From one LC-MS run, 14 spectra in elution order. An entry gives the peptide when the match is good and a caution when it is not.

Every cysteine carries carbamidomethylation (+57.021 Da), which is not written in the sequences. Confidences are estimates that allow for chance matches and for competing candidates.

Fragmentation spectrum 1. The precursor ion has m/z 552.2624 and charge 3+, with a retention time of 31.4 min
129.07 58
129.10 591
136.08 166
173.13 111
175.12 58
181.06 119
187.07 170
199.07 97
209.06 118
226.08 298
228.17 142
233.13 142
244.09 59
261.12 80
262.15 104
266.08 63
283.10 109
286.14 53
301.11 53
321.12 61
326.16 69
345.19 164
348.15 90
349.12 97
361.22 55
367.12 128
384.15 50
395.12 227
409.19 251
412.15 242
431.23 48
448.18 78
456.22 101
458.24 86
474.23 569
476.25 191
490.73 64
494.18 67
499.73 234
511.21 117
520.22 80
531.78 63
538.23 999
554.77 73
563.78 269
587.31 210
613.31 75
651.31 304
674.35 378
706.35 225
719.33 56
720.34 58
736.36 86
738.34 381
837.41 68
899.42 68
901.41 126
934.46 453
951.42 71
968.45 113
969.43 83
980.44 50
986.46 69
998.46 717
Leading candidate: ENGEVKPYSIEM(ox)SR
How sure: confident
Also possible: none
Chemical formula: C69H111N19O26S
Protein's organism: Homo sapiens
Precursor neutral mass: 1653.765 Da
Peak identities:
- y1, 175.12
- y2, 262.15
- y3, 409.19
- y4, 538.23
- y5, 651.31
- y5^2, 326.16
- y6, 738.34
- y7, 901.41
- y8, 998.46
- y8^2, 499.73
- y9^2, 563.78
- y10^2, 613.31
- y12^2, 706.35
- b2, 244.09
- b3, 301.11
- y3-64, 345.19
- y4-64, 474.23
- y4-18, 520.22
- y5-64, 587.31
- y6-64, 674.35
- y6-18, 720.34
- y7-64, 837.41
- y8-64, 934.46
- y8-18, 980.44
- y8-18^2, 490.73
- y9-64^2, 531.78
- y9-18^2, 554.77
- b2-18, 226.08
- b3-18, 283.10
- b4-18, 412.15
- b5-18, 511.21
- b7-18, 736.36
- b8-18, 899.42
- b9-18, 986.46
- GE internal, 187.07
- VK internal, 228.17
- PY-28 internal, 233.13
- PY internal, 261.12
- GEV internal, 286.14
- PYS internal, 348.15
- KPYS internal, 476.25
- imm. Y, 136.08

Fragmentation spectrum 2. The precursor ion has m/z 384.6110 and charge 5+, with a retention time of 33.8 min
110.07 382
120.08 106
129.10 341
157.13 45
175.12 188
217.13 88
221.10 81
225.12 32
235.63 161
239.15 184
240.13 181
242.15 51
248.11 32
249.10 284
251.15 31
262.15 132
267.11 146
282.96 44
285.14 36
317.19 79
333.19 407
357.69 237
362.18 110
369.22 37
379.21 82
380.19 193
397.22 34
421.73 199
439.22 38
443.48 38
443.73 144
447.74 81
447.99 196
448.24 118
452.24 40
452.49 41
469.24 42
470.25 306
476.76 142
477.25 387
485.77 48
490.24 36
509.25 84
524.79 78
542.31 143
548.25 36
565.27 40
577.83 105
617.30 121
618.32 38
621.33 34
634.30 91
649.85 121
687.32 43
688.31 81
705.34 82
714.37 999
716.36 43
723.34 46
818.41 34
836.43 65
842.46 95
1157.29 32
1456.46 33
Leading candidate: LQHLQ(deam)GSALQKPFHASR
How sure: fairly confident
Also possible: LQ(deam)HLQGSALQKPFHASR [doubtful]
Localization is not certain.
Chemical formula: C85H135N27O24
Protein's organism: Homo sapiens
Precursor neutral mass: 1918.019 Da
Peak identities (best match):
- y1, 175.12
- y2, 262.15
- y3, 333.19
- y4, 470.25
- y4^2, 235.63
- y6, 714.37
- y6^2, 357.69
- y7, 842.46
- y7^2, 421.73
- y8^2, 485.77
- y9^2, 542.31
- y10^2, 577.83
- y12^2, 649.85
- b2, 242.15
- b3, 379.21
- b5, 621.33
- b8, 836.43
- y4-18, 452.24
- y8-18^2, 476.76
- y8-17^2, 477.25
- b2-17, 225.12
- b3-17, 362.18
- b8-18, 818.41
- HL internal, 251.15
- FH internal, 285.14
- HLQ(deam) internal, 380.19
- imm. H, 110.07
- imm. F, 120.08

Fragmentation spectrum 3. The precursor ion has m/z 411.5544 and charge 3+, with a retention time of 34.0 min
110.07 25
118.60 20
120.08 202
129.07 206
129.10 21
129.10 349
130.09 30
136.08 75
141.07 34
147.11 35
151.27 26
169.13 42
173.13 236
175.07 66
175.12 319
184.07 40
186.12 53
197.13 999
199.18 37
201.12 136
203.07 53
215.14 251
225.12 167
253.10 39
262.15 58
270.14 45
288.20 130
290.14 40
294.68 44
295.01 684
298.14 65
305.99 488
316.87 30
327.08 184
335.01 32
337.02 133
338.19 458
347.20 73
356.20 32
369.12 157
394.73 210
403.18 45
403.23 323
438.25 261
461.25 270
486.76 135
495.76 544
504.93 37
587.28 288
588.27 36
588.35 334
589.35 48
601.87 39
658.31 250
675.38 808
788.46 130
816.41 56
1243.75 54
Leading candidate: EIN(deam)SLSGKLDR
How sure: confident
Also possible: none
Chemical formula: C51H89N15O20
Protein's organism: Homo sapiens
Precursor neutral mass: 1231.641 Da
Peak identities:
- y1, 175.12
- y2, 290.14
- y3, 403.23
- y5, 588.35
- y5^2, 294.68
- y6, 675.38
- y6^2, 338.19
- y7, 788.46
- y7^2, 394.73
- y8^2, 438.25
- y9^2, 495.76
- y9-18^2, 486.76
- b2-18, 225.12
- a2, 215.14
- SL-28 internal, 173.13
- N(deam)S-28 internal, 175.07
- GK internal, 186.12
- SL internal, 201.12
- N(deam)S internal, 203.07
- N(deam)SLS internal, 403.18

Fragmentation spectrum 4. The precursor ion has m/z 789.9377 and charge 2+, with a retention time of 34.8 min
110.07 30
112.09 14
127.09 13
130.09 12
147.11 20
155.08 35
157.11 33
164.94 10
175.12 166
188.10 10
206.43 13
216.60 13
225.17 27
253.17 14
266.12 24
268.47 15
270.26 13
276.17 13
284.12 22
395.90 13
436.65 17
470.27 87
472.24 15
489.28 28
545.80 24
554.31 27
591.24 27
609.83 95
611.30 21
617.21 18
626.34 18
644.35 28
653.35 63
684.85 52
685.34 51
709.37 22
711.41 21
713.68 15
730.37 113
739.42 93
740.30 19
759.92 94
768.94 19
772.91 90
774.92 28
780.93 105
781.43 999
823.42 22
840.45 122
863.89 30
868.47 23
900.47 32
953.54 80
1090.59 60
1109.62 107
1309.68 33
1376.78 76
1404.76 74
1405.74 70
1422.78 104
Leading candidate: RLAEIQELHQSVR
How sure: confident
Also possible: none
Chemical formula: C67H115N23O21
Protein's organism: Homo sapiens
Precursor neutral mass: 1577.861 Da
Peak identities:
- y1, 175.12
- y4, 489.28
- y5, 626.34
- y6, 739.42
- y7, 868.47
- y9, 1109.62
- y11, 1309.68
- y12, 1422.78
- b4, 470.27
- b6, 711.41
- b7, 840.45
- b8, 953.54
- b9, 1090.59
- b9^2, 545.80
- b10^2, 609.83
- b11^2, 653.35
- b12, 1404.76
- y1-18, 157.11
- y10-17^2, 611.30
- y12-17, 1405.74
- b2-17, 253.17
- b7-17, 823.42
- b11-18^2, 644.35
- p-18^2, 780.93
- p-17^2, 781.43
- HQ internal, 266.12
- imm. H, 110.07
- imm. R-17, 112.09

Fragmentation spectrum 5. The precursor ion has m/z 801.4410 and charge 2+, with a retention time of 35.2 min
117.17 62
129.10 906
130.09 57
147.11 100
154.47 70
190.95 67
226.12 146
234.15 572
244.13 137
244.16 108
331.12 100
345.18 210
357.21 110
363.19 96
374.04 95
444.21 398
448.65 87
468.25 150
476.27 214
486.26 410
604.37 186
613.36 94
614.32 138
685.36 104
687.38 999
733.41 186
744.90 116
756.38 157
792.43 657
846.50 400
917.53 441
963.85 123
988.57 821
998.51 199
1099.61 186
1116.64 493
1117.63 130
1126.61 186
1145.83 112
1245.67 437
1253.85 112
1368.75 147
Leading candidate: LDKEQAALEKIESK
How sure: confident
Also possible: none
Chemical formula: C69H120N18O25
Protein's organism: Homo sapiens
Precursor neutral mass: 1600.867 Da
Peak identities:
- y1, 147.11
- y2, 234.15
- y3, 363.19
- y4, 476.27
- y5, 604.37
- y6, 733.41
- y7, 846.50
- y8, 917.53
- y9, 988.57
- y10, 1116.64
- y11, 1245.67
- y12^2, 687.38
- y13^2, 744.90
- b3, 357.21
- b4, 486.26
- b5, 614.32
- b6, 685.36
- b7, 756.38
- b9, 998.51
- b10, 1126.61
- b12, 1368.75
- y1-18, 129.10
- y1-17, 130.09
- y3-18, 345.18
- y10-17, 1099.61
- b4-18, 468.25
- p-18^2, 792.43
- DK internal, 244.13

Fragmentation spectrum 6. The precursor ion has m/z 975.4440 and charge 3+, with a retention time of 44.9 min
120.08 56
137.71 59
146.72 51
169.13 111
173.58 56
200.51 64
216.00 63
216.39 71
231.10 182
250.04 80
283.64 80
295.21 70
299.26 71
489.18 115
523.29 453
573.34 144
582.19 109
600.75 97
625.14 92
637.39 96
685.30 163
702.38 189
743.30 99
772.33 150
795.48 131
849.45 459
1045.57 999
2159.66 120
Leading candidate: TEEEPVSGSSGSWDQSSQPVFENVNVK selected as M+1
How sure: leaning
Also possible: TEEEPVSGSSGSWDQ(deam)SSQPVFENVNVK [doubtful]; TEEEPVSGSSGSWDQSSQ(deam)PVFENVNVK [doubtful]
Protein's organism: Homo sapiens
Precursor neutral mass: 2923.310 Da (M+1 peak)
Peak identities (best match):
- y5, 573.34
- y6, 702.38
- y7, 849.45
- y9, 1045.57
- y9^2, 523.29
- b2, 231.10
- b4, 489.18
- b6, 685.30
- b7, 772.33
- imm. F, 120.08

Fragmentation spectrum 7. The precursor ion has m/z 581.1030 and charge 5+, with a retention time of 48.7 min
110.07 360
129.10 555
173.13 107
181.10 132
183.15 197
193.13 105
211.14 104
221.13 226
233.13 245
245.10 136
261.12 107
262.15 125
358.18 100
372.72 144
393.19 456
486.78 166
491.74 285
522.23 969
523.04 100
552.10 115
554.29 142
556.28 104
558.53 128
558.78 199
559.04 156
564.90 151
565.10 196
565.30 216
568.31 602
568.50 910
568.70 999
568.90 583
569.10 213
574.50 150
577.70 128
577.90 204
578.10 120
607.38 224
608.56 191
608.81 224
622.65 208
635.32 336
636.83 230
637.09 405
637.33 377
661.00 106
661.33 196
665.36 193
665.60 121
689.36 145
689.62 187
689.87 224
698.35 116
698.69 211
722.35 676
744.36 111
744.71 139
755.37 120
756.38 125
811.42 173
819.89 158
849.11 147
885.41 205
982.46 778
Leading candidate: M(ox)PLLSLHLDVKENGEVKPYSIEMSR
How sure: confident
Also possible: none
Chemical formula: C127H209N33O40S2
Protein's organism: Homo sapiens
Precursor neutral mass: 2900.479 Da
Peak identities:
- y2, 262.15
- y3, 393.19
- y4, 522.23
- y5, 635.32
- y6, 722.35
- y7, 885.41
- y8, 982.46
- y8^2, 491.74
- y12^2, 698.35
- y13^2, 755.37
- y14^2, 819.89
- y16^3, 622.65
- y17^3, 661.00
- y18^3, 698.69
- b2, 245.10
- b3, 358.18
- y11-17^2, 661.33
- b2-64, 181.10
- b6-64, 607.38
- p-64^5, 568.31
- p-17^5, 577.70
- imm. H, 110.07
- p-64^5 13C, 568.50
- p-64^5 13C2, 568.70
- p-64^5 13C3, 568.90
- p-17^5 13C, 577.90
- p-17^5 13C2, 578.10

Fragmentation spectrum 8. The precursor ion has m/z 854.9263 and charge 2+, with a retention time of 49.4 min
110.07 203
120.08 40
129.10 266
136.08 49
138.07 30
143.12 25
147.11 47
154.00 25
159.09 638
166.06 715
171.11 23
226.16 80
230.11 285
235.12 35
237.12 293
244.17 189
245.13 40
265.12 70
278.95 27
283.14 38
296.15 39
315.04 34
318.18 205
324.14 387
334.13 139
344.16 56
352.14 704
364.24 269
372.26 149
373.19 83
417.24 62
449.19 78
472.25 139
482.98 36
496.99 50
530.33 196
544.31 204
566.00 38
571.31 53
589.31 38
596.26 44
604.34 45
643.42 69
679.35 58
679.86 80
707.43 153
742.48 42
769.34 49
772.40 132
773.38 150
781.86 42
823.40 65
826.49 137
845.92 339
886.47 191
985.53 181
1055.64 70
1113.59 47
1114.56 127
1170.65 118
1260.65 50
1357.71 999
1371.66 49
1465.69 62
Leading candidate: TYSWDN(deam)AQVLLVGNK
How sure: doubtful
Also possible: TYSWDNAQ(deam)VLLVGNK [doubtful]; TYSWDNAQ(deam)VILVGNK [doubtful]
Precursor neutral mass: 1707.838 Da
Peak identities (best match):
- y1, 147.11
- y3, 318.18
- y4, 417.24
- y5, 530.33
- y6, 643.42
- y7, 742.48
- y12, 1357.71
- y12^2, 679.35
- b2, 265.12
- y1-18, 129.10
- a2, 237.12
- p-18^2, 845.92
- imm. Y, 136.08
- imm. W, 159.09

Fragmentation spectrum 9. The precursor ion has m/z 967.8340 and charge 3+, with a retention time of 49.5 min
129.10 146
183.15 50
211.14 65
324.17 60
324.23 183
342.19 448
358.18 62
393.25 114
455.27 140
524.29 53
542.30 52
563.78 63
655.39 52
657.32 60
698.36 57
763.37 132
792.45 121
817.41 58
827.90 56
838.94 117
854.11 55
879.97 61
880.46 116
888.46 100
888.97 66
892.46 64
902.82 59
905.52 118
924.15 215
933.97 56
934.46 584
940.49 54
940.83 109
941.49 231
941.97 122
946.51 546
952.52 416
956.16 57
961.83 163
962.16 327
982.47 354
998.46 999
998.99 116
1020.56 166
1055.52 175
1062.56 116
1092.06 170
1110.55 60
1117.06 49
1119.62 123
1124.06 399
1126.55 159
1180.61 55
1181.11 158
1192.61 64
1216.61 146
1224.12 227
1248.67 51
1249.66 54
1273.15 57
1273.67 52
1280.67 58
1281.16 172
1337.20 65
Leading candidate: MPLLSLHLDVKENGEVKPYSIEM(ox)SR
How sure: confident
Also possible: none
Chemical formula: C127H209N33O40S2
Protein's organism: Homo sapiens
Precursor neutral mass: 2900.480 Da
Peak identities:
- y8, 998.46
- y9, 1126.55
- y9^2, 563.78
- y13^2, 763.37
- y14^2, 827.90
- y16^2, 941.49
- y17^2, 998.99
- y18^2, 1055.52
- y19^2, 1124.06
- y20^2, 1180.61
- y21^2, 1224.12
- y22^2, 1280.67
- y22^3, 854.11
- y23^2, 1337.20
- y24^3, 924.15
- b3, 342.19
- b4, 455.27
- b5, 542.30
- b6, 655.39
- b7, 792.45
- b8, 905.52
- b9, 1020.56
- b10, 1119.62
- b15^2, 838.94
- b16^2, 888.46
- b17^2, 952.52
- y8-64, 934.46
- y9-64, 1062.56
- y19-64^2, 1092.06
- b3-18, 324.17
- b5-18, 524.29
- b16-17^2, 879.97
- p-18^3, 961.83
- p-17^3, 962.16
- PL-28 internal, 183.15
- PL internal, 211.14
- PLL internal, 324.23
- y22^2 13C, 1281.16

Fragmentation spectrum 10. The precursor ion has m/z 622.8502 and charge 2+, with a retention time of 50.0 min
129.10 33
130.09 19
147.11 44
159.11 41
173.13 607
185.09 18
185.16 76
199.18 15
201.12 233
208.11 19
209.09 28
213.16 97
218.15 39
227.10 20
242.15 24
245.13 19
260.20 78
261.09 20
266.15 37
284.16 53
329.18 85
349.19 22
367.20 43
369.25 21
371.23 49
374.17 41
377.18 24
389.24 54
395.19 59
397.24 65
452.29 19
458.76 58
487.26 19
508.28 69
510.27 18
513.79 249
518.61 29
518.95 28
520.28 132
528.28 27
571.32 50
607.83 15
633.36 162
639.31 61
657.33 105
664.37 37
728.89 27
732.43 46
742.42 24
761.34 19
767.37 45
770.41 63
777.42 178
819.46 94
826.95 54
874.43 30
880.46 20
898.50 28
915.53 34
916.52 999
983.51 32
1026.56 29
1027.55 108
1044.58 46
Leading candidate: SLQPSVLMQ(deam)LK
How sure: confident
Also possible: none
Chemical formula: C55H97N13O17S
Protein's organism: Homo sapiens
Precursor neutral mass: 1243.686 Da
Peak identities:
- y1, 147.11
- y2, 260.20
- y3, 389.24
- y4, 520.28
- y5, 633.36
- y6, 732.43
- y7, 819.46
- y8, 916.52
- y8^2, 458.76
- y9, 1044.58
- b2, 201.12
- b3, 329.18
- y1-18, 129.10
- y1-17, 130.09
- y3-18, 371.23
- y8-18, 898.50
- y9-18, 1026.56
- y9-17, 1027.55
- y9-18^2, 513.79
- a2, 173.13
- PS internal, 185.09
- VL-28 internal, 185.16
- VL internal, 213.16
- LQ internal, 242.15
- LM internal, 245.13
- MQ(deam) internal, 261.09
- PSV-18 internal, 266.15
- PSV internal, 284.16
- LMQ(deam) internal, 374.17
- PSVL internal, 397.24
- LMQ(deam)L internal, 487.26
- PSVLM internal, 528.28
- PSVLMQ(deam) internal, 657.33

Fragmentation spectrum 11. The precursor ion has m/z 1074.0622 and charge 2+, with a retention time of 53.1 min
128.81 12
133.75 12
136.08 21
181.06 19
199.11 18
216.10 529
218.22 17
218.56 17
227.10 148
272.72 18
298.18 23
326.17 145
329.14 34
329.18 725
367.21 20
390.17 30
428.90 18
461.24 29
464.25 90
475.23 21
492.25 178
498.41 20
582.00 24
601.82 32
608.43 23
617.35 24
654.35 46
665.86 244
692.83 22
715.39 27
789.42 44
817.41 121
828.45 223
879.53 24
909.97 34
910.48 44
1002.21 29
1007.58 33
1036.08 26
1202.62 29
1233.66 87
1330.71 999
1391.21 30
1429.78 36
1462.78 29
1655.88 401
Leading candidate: SQLYPEVPPEEFRPFLAK
How sure: fairly confident
Also possible: none
Chemical formula: C102H151N23O28
Protein's organism: Homo sapiens
Precursor neutral mass: 2146.110 Da
Peak identities:
- y8, 1007.58
- y10, 1233.66
- y11, 1330.71
- y11^2, 665.86
- y12, 1429.78
- y12^2, 715.39
- y14, 1655.88
- y14^2, 828.45
- y15^2, 909.97
- b2, 216.10
- b3, 329.18
- b4, 492.25
- b7, 817.41
- b4-17, 475.23
- a4, 464.25
- a7, 789.42
- PE-28 internal, 199.11
- PE internal, 227.10
- PEV internal, 326.17
- YPE internal, 390.17
- imm. Y, 136.08
- y15^2 13C, 910.48

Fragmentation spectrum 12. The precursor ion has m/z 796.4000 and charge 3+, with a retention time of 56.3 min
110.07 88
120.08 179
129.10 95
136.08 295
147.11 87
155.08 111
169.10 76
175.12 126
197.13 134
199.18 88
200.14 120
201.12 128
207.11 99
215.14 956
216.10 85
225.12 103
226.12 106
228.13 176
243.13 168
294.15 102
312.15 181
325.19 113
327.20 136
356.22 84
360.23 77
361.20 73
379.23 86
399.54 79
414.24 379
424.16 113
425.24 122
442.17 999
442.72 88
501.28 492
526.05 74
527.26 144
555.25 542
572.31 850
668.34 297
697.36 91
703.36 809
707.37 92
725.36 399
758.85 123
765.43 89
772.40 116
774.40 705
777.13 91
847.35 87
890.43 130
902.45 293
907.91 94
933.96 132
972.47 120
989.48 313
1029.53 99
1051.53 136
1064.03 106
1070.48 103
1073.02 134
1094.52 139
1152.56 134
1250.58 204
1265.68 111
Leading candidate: EISLLNSIHENFSQAMASPAAR selected as M+1
How sure: fairly confident
Also possible: none
Chemical formula: C102H164N30O34S
Protein's organism: Homo sapiens
Precursor neutral mass: 2386.178 Da (M+1 peak)
Peak identities:
- y1, 175.12
- y4, 414.24
- y5, 501.28
- y6, 572.31
- y7, 703.36
- y8, 774.40
- y9, 902.45
- y10, 989.48
- y12, 1250.58
- y14^2, 758.85
- y18^2, 972.47
- b2, 243.13
- y9-18^2, 442.72
- y20-17^2, 1064.03
- b2-18, 225.12
- b3-18, 312.15
- b4-18, 425.24
- a2, 215.14
- PA internal, 169.10
- LN-28 internal, 200.14
- IS internal, 201.12
- SQ internal, 216.10
- LN internal, 228.13
- imm. H, 110.07
- imm. F, 120.08

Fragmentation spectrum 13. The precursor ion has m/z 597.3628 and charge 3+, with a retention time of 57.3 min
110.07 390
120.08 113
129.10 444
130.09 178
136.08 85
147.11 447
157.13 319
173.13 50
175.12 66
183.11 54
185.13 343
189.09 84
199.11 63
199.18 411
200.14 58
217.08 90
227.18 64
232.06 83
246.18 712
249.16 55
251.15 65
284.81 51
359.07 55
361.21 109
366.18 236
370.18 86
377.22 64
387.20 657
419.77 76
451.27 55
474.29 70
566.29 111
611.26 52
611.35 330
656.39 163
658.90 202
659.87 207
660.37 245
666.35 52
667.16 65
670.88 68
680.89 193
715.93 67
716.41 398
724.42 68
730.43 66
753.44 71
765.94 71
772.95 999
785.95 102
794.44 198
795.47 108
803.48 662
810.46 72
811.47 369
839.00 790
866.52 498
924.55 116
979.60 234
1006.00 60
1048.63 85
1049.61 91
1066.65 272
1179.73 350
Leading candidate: IAALRMPLLSLHLDVK
How sure: confident
Also possible: none
Chemical formula: C82H144N22O20S
Protein's organism: Homo sapiens
Precursor neutral mass: 1789.067 Da
Peak identities:
- y1, 147.11
- y2, 246.18
- y3, 361.21
- y4, 474.29
- y5, 611.35
- y7, 811.47
- y8, 924.55
- y14^2, 803.48
- y15^2, 839.00
- b2, 185.13
- b6, 656.39
- b7, 753.44
- b7^2, 377.22
- b8, 866.52
- b9, 979.60
- b10, 1066.65
- b11, 1179.73
- b12^2, 658.90
- b14^2, 772.95
- y1-18, 129.10
- y1-17, 130.09
- y7-17, 794.44
- b10-18, 1048.63
- b10-17, 1049.61
- a2, 157.13
- LL-28 internal, 199.18
- LL internal, 227.18
- LH internal, 251.15
- HLD internal, 366.18
- imm. H, 110.07

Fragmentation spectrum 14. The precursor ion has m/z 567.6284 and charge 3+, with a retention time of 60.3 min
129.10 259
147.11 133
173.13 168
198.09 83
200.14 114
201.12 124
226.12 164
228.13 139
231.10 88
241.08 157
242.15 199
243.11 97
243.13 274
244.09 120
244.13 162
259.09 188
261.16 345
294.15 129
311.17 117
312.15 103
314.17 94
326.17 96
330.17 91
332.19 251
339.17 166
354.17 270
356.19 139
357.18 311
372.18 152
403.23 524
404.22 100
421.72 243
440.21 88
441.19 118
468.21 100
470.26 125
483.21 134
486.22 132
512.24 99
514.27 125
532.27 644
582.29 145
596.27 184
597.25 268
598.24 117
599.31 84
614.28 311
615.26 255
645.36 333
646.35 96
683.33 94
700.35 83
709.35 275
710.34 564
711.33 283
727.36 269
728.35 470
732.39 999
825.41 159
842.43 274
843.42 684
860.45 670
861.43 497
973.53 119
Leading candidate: EELQ(deam)NLIQSLEAANK
How sure: fairly confident
Also possible: EELQN(deam)LIQSLEAANK [doubtful]
Localization is not certain.
Chemical formula: C72H121N19O28
Protein's organism: Homo sapiens
Precursor neutral mass: 1699.863 Da
Peak identities (best match):
- y1, 147.11
- y2, 261.16
- y3, 332.19
- y4, 403.23
- y5, 532.27
- y6, 645.36
- y7, 732.39
- y8, 860.45
- y9, 973.53
- b2, 259.09
- b3, 372.18
- b5, 615.26
- b6, 728.35
- y1-18, 129.10
- y2-17, 244.13
- y5-18, 514.27
- y8-18, 842.43
- y8-17, 843.42
- y8-18^2, 421.72
- b2-18, 241.08
- b3-18, 354.17
- b4-18, 483.21
- b5-18, 597.25
- b5-17, 598.24
- b6-18, 710.34
- a2, 231.10
- a6, 700.35
- SL-28 internal, 173.13
- NL-28 internal, 200.14
- SL internal, 201.12
- NL internal, 228.13
- IQ internal, 242.15
- EL internal, 243.13
- Q(deam)N internal, 244.09
- SLE-18 internal, 312.15
- LEA internal, 314.17
- SLE internal, 330.17
- LQ(deam)N internal, 357.18
- LQ(deam)NL internal, 470.26
- ELQ(deam)N internal, 486.22

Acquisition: The sample comes from Homo sapiens. Proteins were cut into peptides with trypsin. Fragmentation method: HCD.